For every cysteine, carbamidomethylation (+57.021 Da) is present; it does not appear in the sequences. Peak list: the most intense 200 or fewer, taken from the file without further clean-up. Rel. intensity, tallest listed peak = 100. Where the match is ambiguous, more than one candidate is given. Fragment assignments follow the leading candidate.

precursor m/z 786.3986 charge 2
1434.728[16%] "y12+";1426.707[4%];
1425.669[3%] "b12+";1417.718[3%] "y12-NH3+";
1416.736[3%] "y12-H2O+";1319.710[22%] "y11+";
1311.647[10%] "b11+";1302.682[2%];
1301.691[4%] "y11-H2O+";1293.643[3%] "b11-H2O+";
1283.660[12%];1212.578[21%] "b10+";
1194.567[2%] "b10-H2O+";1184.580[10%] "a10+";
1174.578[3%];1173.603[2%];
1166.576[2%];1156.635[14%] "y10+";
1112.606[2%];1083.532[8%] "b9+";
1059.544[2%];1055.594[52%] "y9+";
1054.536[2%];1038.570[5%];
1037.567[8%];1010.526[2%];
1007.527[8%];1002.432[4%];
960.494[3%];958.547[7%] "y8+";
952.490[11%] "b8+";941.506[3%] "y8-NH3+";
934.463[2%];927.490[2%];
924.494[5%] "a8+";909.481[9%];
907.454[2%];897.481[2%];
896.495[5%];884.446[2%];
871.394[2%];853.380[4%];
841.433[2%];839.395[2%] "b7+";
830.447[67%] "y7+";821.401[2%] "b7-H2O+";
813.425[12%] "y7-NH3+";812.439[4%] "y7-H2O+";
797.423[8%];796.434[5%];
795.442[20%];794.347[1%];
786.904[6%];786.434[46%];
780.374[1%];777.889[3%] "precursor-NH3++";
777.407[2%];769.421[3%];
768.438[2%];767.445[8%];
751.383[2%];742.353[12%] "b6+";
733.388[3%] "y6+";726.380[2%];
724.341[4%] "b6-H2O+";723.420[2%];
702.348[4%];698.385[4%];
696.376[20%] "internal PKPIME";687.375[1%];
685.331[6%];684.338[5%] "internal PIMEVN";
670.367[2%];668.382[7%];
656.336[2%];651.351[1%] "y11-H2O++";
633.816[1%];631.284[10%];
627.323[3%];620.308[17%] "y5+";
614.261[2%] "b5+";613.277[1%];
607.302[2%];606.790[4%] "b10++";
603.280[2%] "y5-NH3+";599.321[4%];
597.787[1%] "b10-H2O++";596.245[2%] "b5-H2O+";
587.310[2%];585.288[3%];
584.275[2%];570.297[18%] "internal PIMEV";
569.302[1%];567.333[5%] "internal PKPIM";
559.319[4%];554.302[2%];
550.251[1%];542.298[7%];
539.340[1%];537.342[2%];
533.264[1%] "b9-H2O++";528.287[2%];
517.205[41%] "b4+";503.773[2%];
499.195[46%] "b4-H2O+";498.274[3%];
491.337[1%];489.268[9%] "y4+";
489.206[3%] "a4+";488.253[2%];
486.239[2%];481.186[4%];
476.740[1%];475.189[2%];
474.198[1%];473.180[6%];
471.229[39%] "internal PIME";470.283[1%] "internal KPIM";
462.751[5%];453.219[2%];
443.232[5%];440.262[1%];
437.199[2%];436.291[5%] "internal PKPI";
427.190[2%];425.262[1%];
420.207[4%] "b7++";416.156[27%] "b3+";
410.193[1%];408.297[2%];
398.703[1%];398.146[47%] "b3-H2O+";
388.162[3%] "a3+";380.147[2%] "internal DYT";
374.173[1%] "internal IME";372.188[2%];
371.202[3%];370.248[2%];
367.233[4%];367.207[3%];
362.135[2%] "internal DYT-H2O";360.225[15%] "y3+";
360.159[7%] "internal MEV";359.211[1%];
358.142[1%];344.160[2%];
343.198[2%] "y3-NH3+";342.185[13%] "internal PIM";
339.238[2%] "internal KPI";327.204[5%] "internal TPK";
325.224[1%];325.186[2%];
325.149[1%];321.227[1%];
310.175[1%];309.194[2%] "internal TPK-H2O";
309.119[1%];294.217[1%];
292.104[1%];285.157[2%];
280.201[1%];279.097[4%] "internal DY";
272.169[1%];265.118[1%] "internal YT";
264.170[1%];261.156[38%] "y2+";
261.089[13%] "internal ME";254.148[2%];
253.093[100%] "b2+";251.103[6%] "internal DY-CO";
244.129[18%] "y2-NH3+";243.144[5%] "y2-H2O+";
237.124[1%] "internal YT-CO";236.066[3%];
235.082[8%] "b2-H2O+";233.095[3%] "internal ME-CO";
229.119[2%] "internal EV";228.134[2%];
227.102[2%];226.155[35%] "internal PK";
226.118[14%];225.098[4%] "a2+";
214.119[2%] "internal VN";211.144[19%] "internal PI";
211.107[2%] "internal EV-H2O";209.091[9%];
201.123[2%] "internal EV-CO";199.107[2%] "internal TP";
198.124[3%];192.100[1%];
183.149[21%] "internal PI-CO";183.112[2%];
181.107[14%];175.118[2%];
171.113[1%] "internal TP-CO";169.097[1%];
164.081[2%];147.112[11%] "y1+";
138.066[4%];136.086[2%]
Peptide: HDYTPKPIMEVNK 99%
Theoretical neutral mass: 1570.7814 Da
Explained intensity: 70%
Source protein: Protein FAM154B (g.17427, A0A1B6FNK7)
Measured neutral mass: 1570.783 Da

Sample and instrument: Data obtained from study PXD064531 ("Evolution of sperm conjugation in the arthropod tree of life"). Recorded for this sample: organism: Cuerna striata; material: spermatostyles (pooled from several males); extract: SDS-PAGE gel slice, in-gel tryptic digest; fraction: gel slice 2. The peptides result from digestion with trypsin. Instrument | Orbitrap Fusion Lumos.